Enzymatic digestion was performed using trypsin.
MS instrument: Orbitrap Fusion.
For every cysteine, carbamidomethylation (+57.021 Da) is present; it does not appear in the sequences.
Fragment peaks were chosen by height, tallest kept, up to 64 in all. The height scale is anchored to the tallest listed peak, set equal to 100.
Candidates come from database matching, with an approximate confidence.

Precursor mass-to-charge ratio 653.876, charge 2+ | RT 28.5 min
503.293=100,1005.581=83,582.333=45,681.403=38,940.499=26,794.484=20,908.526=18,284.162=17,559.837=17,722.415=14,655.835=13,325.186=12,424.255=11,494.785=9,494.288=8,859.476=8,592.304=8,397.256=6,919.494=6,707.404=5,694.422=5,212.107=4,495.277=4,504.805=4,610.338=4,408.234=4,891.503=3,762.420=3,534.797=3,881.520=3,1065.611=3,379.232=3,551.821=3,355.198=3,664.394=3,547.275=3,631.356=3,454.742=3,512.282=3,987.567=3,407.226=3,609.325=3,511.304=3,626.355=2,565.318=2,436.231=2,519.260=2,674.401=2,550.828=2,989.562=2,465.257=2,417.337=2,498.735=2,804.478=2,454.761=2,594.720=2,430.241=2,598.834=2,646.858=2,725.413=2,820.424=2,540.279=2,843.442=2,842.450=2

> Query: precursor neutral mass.
Applying (m/z − 1.00728) × 2 yields 1305.737 Da.

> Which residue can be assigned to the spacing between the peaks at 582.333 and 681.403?
The gap equals 99.070 and corresponds to valine (V), which has a residue mass of 99.068.

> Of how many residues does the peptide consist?
12 amino acid residues.

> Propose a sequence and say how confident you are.
1. STIPNLVGQIHK	99%

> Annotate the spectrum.
  397.256 y3
  582.333 y5
  681.403 y6
  794.484 y7
  908.526 y8
  454.761 y8 2+
  1005.581 y9
  503.293 y9 2+
  559.837 y10 2+
  626.355 b6
  725.413 b7
  891.503 y8-NH3
  494.785 y9-NH3 2+
  284.162 b3-H2O
  609.325 b6-NH3
  707.404 b7-H2O
  325.186 IPN internal
  424.255 PNLV internal
  436.231 GQIH internal

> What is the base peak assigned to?
m/z 503.293 is y9 2+: the last 9 residues (PNLVGQIHK), charge 2+.

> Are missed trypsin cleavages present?
None were missed.